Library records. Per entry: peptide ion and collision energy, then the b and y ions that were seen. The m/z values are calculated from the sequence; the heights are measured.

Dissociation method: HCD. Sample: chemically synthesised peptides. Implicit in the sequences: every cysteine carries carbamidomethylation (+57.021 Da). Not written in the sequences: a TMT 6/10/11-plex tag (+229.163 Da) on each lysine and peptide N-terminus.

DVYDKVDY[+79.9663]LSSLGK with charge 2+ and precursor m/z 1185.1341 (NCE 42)
345.1971 <1.00> [b1]
376.2757 <0.61> [y1]
433.2972 <0.72> [y2]
444.2656 <0.39> [b2]
546.3813 <0.22> [y3]
607.3289 <0.24> [b3]
633.4133 <0.31> [y4]
647.3582 <0.20> [b7^2+]
720.4453 <0.31> [y5]
722.3558 <0.78> [b4]
824.4598 <0.06> [y10^2+]
833.5294 <0.10> [y6]
1076.5591 <0.13> [y7]
1079.6138 <0.30> [b5]
1178.6821 <0.08> [b6]
1191.5859 <0.08> [y8]
1293.7091 <0.35> [b7]

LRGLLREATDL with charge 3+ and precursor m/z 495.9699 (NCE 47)
132.1019 <1.00> [y1]
247.1288 <0.43> [y2]
250.1813 <0.54> [b2^2+]
278.6920 <0.19> [b3^2+]
335.2341 <0.46> [b4^2+]
343.2543 <0.81> [b1]
391.7761 <0.57> [b5^2+]
469.8267 <0.11> [b6^2+]
534.3480 <0.22> [b7^2+]
569.8665 <0.08> [b8^2+]
572.3276 <0.08> [y10^2+]
620.3904 <0.08> [b9^2+]
704.3574 <0.16> [y6]
782.5450 <0.19> [b5]
817.4414 <0.08> [y7]
987.5469 <0.11> [y9]

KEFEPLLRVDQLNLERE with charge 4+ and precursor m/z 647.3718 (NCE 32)
358.7390 <0.12> [b2^2+]
496.7945 <0.38> [b4^2+]
562.6712 <1.00> [b10^3+]
601.8629 <0.12> [b6^2+]
681.0664 <0.12> [b13^3+]
761.7753 <0.12> [b15^3+]
797.9492 <0.25> [y13^2+]
901.4738 <0.25> [y7]

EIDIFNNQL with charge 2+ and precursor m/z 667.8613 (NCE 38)
132.1019 <0.01> [y1]
260.1605 <0.02> [y2]
359.2128 <0.11> [b1]
472.2969 <0.09> [b2]
587.3238 <1.00> [b3]
700.4079 <0.71> [b4]
847.4763 <0.29> [b5]
961.5192 <0.16> [b6]
1075.5621 <0.04> [b7]

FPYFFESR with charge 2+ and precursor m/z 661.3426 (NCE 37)
175.1190 <0.32> [y1]
262.1510 <1.00> [y2]
377.2386 <0.89> [b1]
391.1936 <0.05> [y3]
473.2269 <0.02> [y7^2+]
474.2914 <0.06> [b2]
538.2620 <0.07> [y4]
637.3547 <0.32> [b3]
685.3304 <0.12> [y5]
784.4232 <0.33> [b4]
848.3937 <0.08> [y6]
931.4915 <0.13> [b5]
945.4465 <0.75> [y7]
1060.5342 <0.11> [b6]

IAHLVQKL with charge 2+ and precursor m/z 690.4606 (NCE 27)
343.2543 <0.64> [b1]
414.2914 <0.66> [b2]
415.2891 <0.06> [y5^2+]
483.8185 <0.08> [y6^2+]
489.3598 <0.24> [y2]
519.3371 <0.16> [y7^2+]
551.3503 <0.43> [b3]
617.4184 <0.41> [y3]
624.9133 <1.00> [b7^2+]
664.4344 <0.52> [b4]
716.4868 <0.63> [y4]
763.5027 <0.32> [b5]
829.5709 <0.40> [y5]
891.5613 <0.15> [b6]
966.6298 <0.45> [y6]
1037.6669 <0.49> [y7]

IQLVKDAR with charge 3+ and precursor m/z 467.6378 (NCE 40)
175.1190 <0.27> [y1]
246.1561 <1.00> [y2]
343.2543 <0.13> [b1]
361.1830 <0.02> [y3]
471.3128 <0.22> [b2]
520.8652 <0.04> [b5^2+]
529.8296 <0.04> [y7^2+]
578.3787 <0.28> [b6^2+]
584.3969 <0.13> [b3]
683.4653 <0.06> [b4]
718.4409 <0.02> [y4]
817.5093 <0.01> [y5]
930.5934 <0.02> [y6]
1058.6520 <0.02> [y7]

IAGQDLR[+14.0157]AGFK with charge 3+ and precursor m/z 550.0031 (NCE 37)
343.2543 <0.13> [b1]
376.2757 <0.06> [y1]
411.2634 <0.01> [y5^2+]
414.2914 <0.06> [b2]
467.8054 <1.00> [y6^2+]
471.3128 <0.03> [b3]
499.3032 <0.02> [b7^2+]
523.3442 <0.03> [y2]
580.3656 <0.09> [y3]
599.3714 <0.04> [b4]
617.8589 <0.01> [y9^2+]
651.4027 <0.14> [y4]
653.3774 <0.06> [y10^2+]
714.3984 <0.42> [b5]
827.4824 <0.02> [b6]

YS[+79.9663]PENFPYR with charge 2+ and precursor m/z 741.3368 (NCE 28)
175.1190 <0.23> [y1]
393.2336 <0.20> [b1]
435.2350 <0.17> [y3]
560.2319 <0.25> [b2]
582.3035 <0.14> [y4]
696.3464 <0.22> [y5]
786.3273 <0.07> [b4]
825.3890 <0.02> [y6]
900.3702 <0.08> [b5]
922.4418 <1.00> [y7]
1047.4386 <0.09> [b6]
1307.5547 <0.02> [b8]

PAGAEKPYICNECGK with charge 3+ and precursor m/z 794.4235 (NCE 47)
327.2230 <0.14> [b1]
376.2757 <0.66> [y1]
398.2601 <0.92> [b2]
433.2972 <0.96> [y2]
455.2816 <0.95> [b3]
506.8132 <0.33> [b6^2+]
526.3187 <0.85> [b4]
555.3396 <0.08> [b7^2+]
593.3278 <0.64> [y3]
636.8713 <0.20> [b8^2+]
655.3613 <1.00> [b5]
693.4133 <0.04> [b9^2+]
722.3704 <0.19> [y4]
836.4134 <0.20> [y5]
996.4440 <0.27> [y6]
1012.6191 <0.10> [b6]
1109.5281 <0.05> [y7]
1369.6442 <0.12> [y9]

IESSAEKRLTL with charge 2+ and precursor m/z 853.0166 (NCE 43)
233.1496 <0.04> [y2]
343.2543 <1.00> [b1]
430.3000 <0.10> [y5^2+]
472.2969 <0.72> [b2]
502.3347 <0.19> [y4]
530.3398 <0.03> [y7^2+]
559.3289 <0.24> [b3]
573.8558 <0.03> [y8^2+]
602.3529 <0.07> [b7^2+]
617.3718 <0.09> [y9^2+]
646.3609 <0.30> [b4]
680.4034 <0.16> [b8^2+]
681.8931 <0.02> [y10^2+]
717.3980 <0.26> [b5]
736.9455 <0.03> [b9^2+]
787.4693 <0.07> [b10^2+]
846.4406 <0.36> [b6]
859.5927 <0.49> [y5]
988.6353 <0.05> [y6]
1059.6724 <0.07> [y7]
1146.7043 <0.07> [y8]
1203.6985 <0.05> [b7]
1233.7365 <0.26> [y9]
1362.7791 <0.23> [y10]

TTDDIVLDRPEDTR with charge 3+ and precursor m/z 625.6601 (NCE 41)
175.1190 <0.16> [y1]
276.1666 <1.00> [y2]
331.2179 <0.04> [b1]
387.1987 <0.05> [y6^2+]
391.1936 <0.02> [y3]
432.2656 <0.02> [b2]
547.2925 <0.11> [b3]
607.3304 <0.03> [y10^2+]
617.2889 <0.10> [y5]
629.8456 <0.02> [b9^2+]
662.3195 <0.52> [b4]
664.8439 <0.01> [y11^2+]
742.8933 <0.03> [b11^2+]
773.3900 <0.01> [y6]
775.4035 <0.17> [b5]
800.4068 <0.11> [b12^2+]
874.4719 <0.07> [b6]
987.5560 <0.01> [b7]
1102.5829 <0.03> [b8]

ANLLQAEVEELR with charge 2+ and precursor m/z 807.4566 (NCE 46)
175.1190 <0.84> [y1]
288.2030 <0.67> [y2]
301.2073 <0.52> [b1]
415.2502 <1.00> [b2]
417.2456 <0.20> [y3]
528.3343 <0.85> [b3]
546.2882 <0.05> [y4]
641.4184 <0.49> [b4]
645.3566 <0.16> [y5]
769.4769 <0.28> [b5]
774.3992 <0.03> [y6]
840.5141 <0.13> [b6]
845.4363 <0.06> [y7]
969.5566 <0.13> [b7]
973.4949 <0.04> [y8]
1068.6251 <0.01> [b8]
1086.5790 <0.04> [y9]
1197.6677 <0.01> [b9]
1199.6631 <0.02> [y10]
1313.7059 <0.02> [y11]

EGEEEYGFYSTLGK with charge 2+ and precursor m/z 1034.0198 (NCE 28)
359.2128 <0.53> [b1]
376.2757 <0.45> [y1]
416.2343 <0.09> [b2]
433.2972 <1.00> [y2]
545.2769 <0.55> [b3]
546.3813 <0.38> [y3]
647.4290 <0.32> [y4]
674.3195 <0.61> [b4]
734.4610 <0.66> [y5]
803.3621 <0.87> [b5]
897.5243 <0.59> [y6]
966.4254 <0.66> [b6]
1023.4468 <0.41> [b7]
1044.5928 <0.32> [y7]
1101.6141 <0.77> [y8]
1170.5153 <0.53> [b8]
1264.6775 <0.66> [y9]
1333.5786 <0.43> [b9]
1393.7201 <0.30> [y10]
1420.6106 <0.18> [b10]
1521.6583 <0.15> [b11]
1522.7627 <0.27> [y11]
1634.7423 <0.21> [b12]
1691.7638 <0.09> [b13]
1708.8268 <0.23> [y13]